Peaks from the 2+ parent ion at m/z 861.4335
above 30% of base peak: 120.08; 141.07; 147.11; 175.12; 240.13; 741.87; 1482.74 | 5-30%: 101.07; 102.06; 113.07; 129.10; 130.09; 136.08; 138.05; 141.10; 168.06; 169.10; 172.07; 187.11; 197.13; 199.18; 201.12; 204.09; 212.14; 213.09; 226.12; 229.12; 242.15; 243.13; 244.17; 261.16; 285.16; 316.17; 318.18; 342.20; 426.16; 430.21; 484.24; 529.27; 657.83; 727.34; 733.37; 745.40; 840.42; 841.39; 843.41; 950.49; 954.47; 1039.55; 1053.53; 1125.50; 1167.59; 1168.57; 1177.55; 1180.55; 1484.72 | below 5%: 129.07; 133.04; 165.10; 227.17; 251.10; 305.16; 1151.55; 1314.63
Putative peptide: (carb)-PVPAFNVINGGSHAGNK, 99%
Modifications: carbamylation on the N-terminus; Monoisotopic mass: 1720.8645 Da; Precursor mass error: -7.0 ppm; Matched intensity: 63%; Bond coverage: 11 of 16
Peak identities: internal AG-CO 101.07; a1 113.07; imm. F 120.08; internal AG 129.07; y1-H2O 129.10; y1-NH3 130.09; b1 141.07; internal PA-CO 141.10; y1 147.11; internal PA 169.10; internal NG 172.07; internal VP 197.13; a2 212.14; b2 240.13; y2 261.16; internal ING 285.16; internal PAF 316.17; y3 318.18; internal PAFN 430.21; internal PAFNV 529.27; y13++ 657.83; y8 727.34; y15-NH3++ 733.37; y15++ 741.87; y9 841.39; y10 954.47; y11 1053.53; y12 1167.59; y15 1482.74

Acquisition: In terms of species, the sample is from Homo sapiens. MS2 fragmentation method: HCD.